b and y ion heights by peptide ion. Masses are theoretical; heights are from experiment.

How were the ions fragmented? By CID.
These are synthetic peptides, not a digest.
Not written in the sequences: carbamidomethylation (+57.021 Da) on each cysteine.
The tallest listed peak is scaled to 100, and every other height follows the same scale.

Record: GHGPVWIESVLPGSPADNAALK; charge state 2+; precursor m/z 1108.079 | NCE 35
(331.234 1) "y3",(402.271 1) "y4",
(448.230 1) "b5",(516.314 7) "y5",
(577.314 1) "y12^2+",(588.314 1) "b11^2+",
(631.341 1) "y6",(634.310 3) "b6",
(665.351 1) "b13^2+",(670.364 1) "y14^2+",
(702.378 1) "y7",(747.394 6) "b7",
(757.394 1) "b15^2+",(791.428 1) "y16^2+",
(799.431 10) "y8",(850.426 3) "b17^2+",
(876.436 8) "b8",(884.467 1) "y17^2+",
(886.463 3) "y9",(907.447 1) "b18^2+",
(942.966 2) "b19^2+",(943.484 7) "y10",
(963.468 7) "b9",(978.484 3) "b20^2+",
(982.528 2) "y19^2+",(1011.039 4) "y20^2+",
(1035.026 6) "b21^2+",(1040.537 100) "y11",
(1062.537 21) "b10",(1079.568 3) "y21^2+",
(1153.621 27) "y12",(1175.621 74) "b11",
(1252.690 4) "y13",(1272.674 2) "b12",
(1329.695 2) "b13",(1339.722 11) "y14",
(1416.727 7) "b14",(1468.764 11) "y15",
(1513.780 1) "b15",(1581.848 7) "y16",
(1584.817 1) "b16",(1699.844 7) "b17",
(1767.928 4) "y17",(1813.887 1) "b18",
(1866.996 1) "y18",(1884.924 1) "b19",
(1955.961 1) "b20",(1964.049 2) "y19"

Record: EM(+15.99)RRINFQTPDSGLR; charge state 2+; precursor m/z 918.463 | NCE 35
(345.224 1) "y3",(373.196 1) "y7^2+",
(432.257 100) "y4",(433.186 22) "b3",
(589.287 2) "b4",(644.336 3) "y6",
(645.325 3) "b10^2+",(702.838 23) "b11^2+",
(745.384 10) "y7",(746.354 7) "b12^2+",
(774.865 1) "b13^2+",(780.424 15) "y13^2+",
(816.414 9) "b6",(831.407 52) "b14^2+",
(853.941 69) "y14^2+",(873.442 15) "y8",
(1020.511 5) "y9",(1134.554 1) "y10",
(1192.589 1) "b9",(1247.638 3) "y11",
(1289.642 1) "b10",(1403.739 2) "y12",
(1404.669 51) "b11",(1661.806 3) "b14"

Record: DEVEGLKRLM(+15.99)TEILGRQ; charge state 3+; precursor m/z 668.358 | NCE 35
(237.145 1) "y4^2+",(245.077 24) "b2",
(303.178 1) "y2",(344.145 8) "b3",
(358.208 1) "y6^2+",(360.199 5) "y3",
(386.198 1) "b7^2+",(464.248 3) "b8^2+",
(473.188 13) "b4",(473.283 13) "y4",
(482.250 1) "y8^2+",(520.790 2) "b9^2+",
(530.209 2) "b5",(538.792 3) "y9^2+",
(586.367 12) "y5",(594.308 1) "b10^2+",
(616.843 24) "y10^2+",(643.293 3) "b6",
(680.890 25) "y11^2+",(709.353 5) "b12^2+",
(715.410 7) "y6",(737.432 15) "y12^2+",
(765.895 100) "b13^2+",(765.943 100) "y13^2+",
(771.388 1) "b7",(816.457 9) "y7",
(822.437 8) "b14^2+",(830.464 92) "y14^2+",
(850.948 1) "b15^2+",(879.998 36) "y15^2+",
(927.489 4) "b8",(928.999 5) "b16^2+",
(944.520 1) "y16^2+",(963.493 2) "y8",
(1040.573 1) "b9",(1076.577 2) "y9",
(1187.609 1) "b10",(1288.657 1) "b11",
(1417.699 1) "b12"